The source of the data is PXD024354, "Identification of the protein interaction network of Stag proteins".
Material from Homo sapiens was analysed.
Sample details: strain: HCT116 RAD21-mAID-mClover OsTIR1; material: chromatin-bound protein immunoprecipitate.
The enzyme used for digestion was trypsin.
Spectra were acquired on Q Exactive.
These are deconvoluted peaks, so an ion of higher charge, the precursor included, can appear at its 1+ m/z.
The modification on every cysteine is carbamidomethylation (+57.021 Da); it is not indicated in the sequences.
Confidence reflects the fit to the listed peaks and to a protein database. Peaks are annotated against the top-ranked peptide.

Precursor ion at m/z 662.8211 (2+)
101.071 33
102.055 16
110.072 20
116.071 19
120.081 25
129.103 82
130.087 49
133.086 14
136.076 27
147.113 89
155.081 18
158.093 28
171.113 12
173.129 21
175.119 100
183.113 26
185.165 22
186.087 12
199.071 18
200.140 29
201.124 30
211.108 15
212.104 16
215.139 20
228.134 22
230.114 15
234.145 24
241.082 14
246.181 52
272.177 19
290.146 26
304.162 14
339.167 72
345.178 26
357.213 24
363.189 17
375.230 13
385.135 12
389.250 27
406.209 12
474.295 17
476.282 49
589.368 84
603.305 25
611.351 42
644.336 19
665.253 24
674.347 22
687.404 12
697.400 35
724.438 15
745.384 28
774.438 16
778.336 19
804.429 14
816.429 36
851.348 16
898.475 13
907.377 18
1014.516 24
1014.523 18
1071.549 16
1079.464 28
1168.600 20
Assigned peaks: 147.11 y1 +K; 246.18 y2 +V; 474.30 y4 +VE; 611.35 y5 +H; 724.44 y6 +I; 241.08 b2 +[-17.0265]-QE; 385.14 b4 +SG; 851.35 b8; 1079.46 b10 +VE; 129.10 y1-H2O; 130.09 y1-NH3; 357.21 y3-H2O; 101.07 imm Q; 102.06 imm E; 110.07 imm H
Rank 1: [-17.0265]-QESGSEIHVEVK, probability 99%
Modified residues: cyclisation to pyroglutamate on the N-terminus; Calculated monoisotopic mass: 1323.6307 Da; Share of listed intensity explained: 29%; Backbone bonds with an ion: 7 of 11; Order not shown by the fragments: Q1-E2, S3-G4, S5-E6, V9-E10